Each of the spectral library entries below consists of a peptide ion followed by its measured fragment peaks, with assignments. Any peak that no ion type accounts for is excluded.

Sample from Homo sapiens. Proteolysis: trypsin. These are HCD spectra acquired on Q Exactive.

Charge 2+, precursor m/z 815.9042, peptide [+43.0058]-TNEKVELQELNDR
175.119 : 46 [y(1)] | 216.097 : 23 [NE-28 internal] |
226.082 : 7 [NE-18 internal] | 240.134 : 20 [EK-18 internal] |
241.092 : 18 [b(2)-18] | 244.092 : 21 [NE internal] |
258.144 : 14 [EK internal] | 259.104 : 9 [b(2)] |
290.146 : 6 [y(2)] | 360.151 : 4 [a(3)] |
388.146 : 15 [b(3)] | 404.188 : 13 [y(3)] |
499.216 : 3 [b(4)-17] | 517.271 : 21 [y(4)] |
598.284 : 9 [b(5)-17] | 615.308 : 22 [b(5)] |
622.336 : 20 [y(10)^2] | 646.313 : 17 [y(5)] |
686.857 : 6 [y(11)^2] | 743.876 : 15 [y(12)^2] |
774.373 : 35 [y(6)] | 806.901 : 12 [precursor-18^2] |
807.392 : 35 [precursor-17^2] | 887.456 : 44 [y(7)] |
998.489 : 7 [y(8)-18] | 1016.500 : 100 [y(8)] |
1115.568 : 80 [y(9)] | 1243.662 : 26 [y(10)] |
1372.712 : 6 [y(11)]
ID confidence: high, 90%

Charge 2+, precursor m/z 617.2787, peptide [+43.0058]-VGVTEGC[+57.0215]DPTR
129.102 : 24 [GV-28 internal] | 143.081 : 27 [b(1)] |
157.097 : 13 [GV internal] | 173.128 : 3 [VT-28 internal] |
175.119 : 18 [y(1)] | 183.113 : 2 [VT-18 internal] |
200.103 : 48 [b(2)] | 201.123 : 7 [VT internal] |
203.102 : 6 [TE-28 internal] | 231.097 : 5 [TE internal] |
240.134 : 9 [GVT-18 internal] | 258.144 : 7 [GVT internal] |
271.176 : 28 [a(3)] | 299.171 : 20 [b(3)] |
356.192 : 5 [y(3)-17] | 373.219 : 65 [y(3)] |
382.207 : 7 [b(4)-18] | 400.218 : 4 [b(4)] |
488.245 : 4 [y(4)] | 508.726 : 2 [y(9)-18^2] |
537.238 : 4 [y(10)-18^2] | 648.276 : 6 [y(5)] |
705.297 : 50 [y(6)] | 816.327 : 3 [y(7)-18] |
834.340 : 35 [y(7)] | 917.378 : 2 [y(8)-18] |
935.387 : 100 [y(8)] | 1091.476 : 29 [y(10)]
ID confidence: high, 85%